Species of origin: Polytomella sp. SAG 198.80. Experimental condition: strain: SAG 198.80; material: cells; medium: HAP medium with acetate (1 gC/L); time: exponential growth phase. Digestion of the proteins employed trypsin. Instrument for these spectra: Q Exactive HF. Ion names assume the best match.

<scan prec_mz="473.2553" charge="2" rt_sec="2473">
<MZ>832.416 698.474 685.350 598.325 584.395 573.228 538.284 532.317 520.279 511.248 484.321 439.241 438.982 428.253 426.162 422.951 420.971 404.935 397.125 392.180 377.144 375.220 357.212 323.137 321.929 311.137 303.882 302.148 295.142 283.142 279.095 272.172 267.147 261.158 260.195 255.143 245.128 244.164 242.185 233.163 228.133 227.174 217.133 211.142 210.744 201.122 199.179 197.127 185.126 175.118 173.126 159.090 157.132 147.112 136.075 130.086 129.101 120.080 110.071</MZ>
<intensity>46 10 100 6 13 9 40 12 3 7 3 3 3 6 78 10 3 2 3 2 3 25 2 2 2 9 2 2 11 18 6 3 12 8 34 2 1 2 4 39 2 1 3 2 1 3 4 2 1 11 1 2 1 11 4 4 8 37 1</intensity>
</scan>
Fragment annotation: 147.112: y(1) +K, 260.195: y(2) +L, 375.220: y(3) +D, 538.284: y(4) +Y, 685.350: y(5) +F, 832.416: y(6) +F, 261.158: b(2) +LF, 129.101: y(1)-H2O, 130.086: y(1)-NH3, 242.185: y(2)-H2O, 357.212: y(3)-H2O, 233.163: a(2), 267.147: int FF-CO, 279.095: int YD, 283.142: int FY-CO, 295.142: int FF, 311.137: int FY, 392.180: int YDL, 426.162: int FYD, 573.228: int FFYD, 120.080: immonium F, 136.075: immonium Y
Best hit: LFFYDLK (prob. 0.99)
Mods: none | Mass error: -5.0 ppm | Cleavages seen: 6 of 6 | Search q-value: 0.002 | Protein match: Lysine--tRNA ligase (PPAR00522_LOCUS17326, A0A7S0YMZ5) | Location: 200-206 | Measured neutral mass: 944.496 Da | Order not fixed by the main ion series: none